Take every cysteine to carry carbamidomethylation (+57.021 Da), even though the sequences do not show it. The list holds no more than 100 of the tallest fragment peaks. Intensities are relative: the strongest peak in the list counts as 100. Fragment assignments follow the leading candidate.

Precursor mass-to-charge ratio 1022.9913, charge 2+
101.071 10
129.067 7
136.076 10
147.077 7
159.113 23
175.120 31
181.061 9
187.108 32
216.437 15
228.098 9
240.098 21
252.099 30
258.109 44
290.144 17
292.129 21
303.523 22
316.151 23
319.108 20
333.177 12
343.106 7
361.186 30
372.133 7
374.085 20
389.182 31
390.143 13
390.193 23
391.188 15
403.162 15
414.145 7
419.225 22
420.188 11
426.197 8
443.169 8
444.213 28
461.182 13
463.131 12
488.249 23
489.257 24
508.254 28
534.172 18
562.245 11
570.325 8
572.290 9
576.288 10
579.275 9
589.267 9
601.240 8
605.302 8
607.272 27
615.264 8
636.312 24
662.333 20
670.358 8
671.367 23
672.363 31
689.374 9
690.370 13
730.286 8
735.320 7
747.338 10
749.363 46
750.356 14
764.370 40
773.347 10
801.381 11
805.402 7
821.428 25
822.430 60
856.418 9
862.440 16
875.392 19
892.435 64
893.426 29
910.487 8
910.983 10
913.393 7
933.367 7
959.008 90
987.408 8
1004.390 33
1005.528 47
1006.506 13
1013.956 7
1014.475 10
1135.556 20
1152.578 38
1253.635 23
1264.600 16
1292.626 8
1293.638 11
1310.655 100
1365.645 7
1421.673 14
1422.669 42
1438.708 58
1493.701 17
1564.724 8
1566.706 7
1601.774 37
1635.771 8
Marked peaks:
m/z 175.120: y1 +R
m/z 290.144: y2 +D
m/z 361.186: y3 +A
m/z 508.254: y4 +F
m/z 636.312: y5 +Q
m/z 764.370: y6 +Q
m/z 892.435: y7 +Q
m/z 1005.528: y8 +I
m/z 1152.578: y9 +F
m/z 1253.635: y10 +T
m/z 1310.655: y11 +G
m/z 1438.708: y12 +Q
m/z 1601.774: y13 +Y
m/z 801.381: y13++
m/z 187.108: b2 +SV
m/z 316.151: b3 +E
m/z 444.213: b4 +Q
m/z 607.272: b5 +Y
m/z 735.320: b6 +Q
m/z 747.338: y6-NH3
m/z 1292.626: y11-H2O
m/z 1293.638: y11-NH3
m/z 1421.673: y12-NH3
m/z 856.418: y14-H2O++
m/z 426.197: b4-H2O
m/z 589.267: b5-H2O
m/z 875.392: b8-H2O
m/z 1135.556: b10-H2O
m/z 1264.600: b11-NH3
m/z 159.113: a2
m/z 579.275: a5
m/z 1014.475: precursor-NH3++
m/z 240.098: internal EQ-H2O
m/z 258.109: internal EQ
m/z 292.129: internal QY
m/z 420.188: internal QYQ
m/z 101.071: imm Q
m/z 136.076: imm Y
First choice: SVEQYQGTFIQQQFADR
Confidence in the match: almost certain, 99%
Close rivals: none close
Modified residues: none
Formula: C90H133N25O30
Measured neutral mass: 2043.968 Da
Order not shown by the fragments: S1-V2

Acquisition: This one is from Cohnella sp. Sample details: strain: 56 VKM B-36720; genome: JAZDQE000000000; material: culture supernatant (secretome); extract: in-gel tryptic digest. The digestion used trypsin. MS instrument: Q Exactive HF | fragmentation: HCD.